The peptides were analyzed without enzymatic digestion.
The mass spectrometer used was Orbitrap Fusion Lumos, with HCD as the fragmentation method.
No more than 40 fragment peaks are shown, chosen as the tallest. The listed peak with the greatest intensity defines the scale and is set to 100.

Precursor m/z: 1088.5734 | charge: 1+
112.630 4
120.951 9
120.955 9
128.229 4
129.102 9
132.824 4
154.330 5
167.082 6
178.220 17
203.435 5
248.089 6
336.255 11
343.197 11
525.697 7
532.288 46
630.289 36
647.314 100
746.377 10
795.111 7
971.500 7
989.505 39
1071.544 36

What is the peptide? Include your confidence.
RLFDDVPQV
Estimated probability: 98%

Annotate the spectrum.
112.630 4 n/a
120.951 9 n/a
120.955 9 n/a
128.229 4 n/a
129.102 9 n/a
132.824 4 n/a
154.330 5 n/a
167.082 6 n/a
178.220 17 n/a
203.435 5 n/a
248.089 6 n/a
336.255 11 n/a
343.197 11 y(3)
525.697 7 n/a
532.288 46 b(4)
630.289 36 b(5)-17
647.314 100 b(5)
746.377 10 b(6)
795.111 7 n/a
971.500 7 b(8)
989.505 39 n/a
1071.544 36 parent-17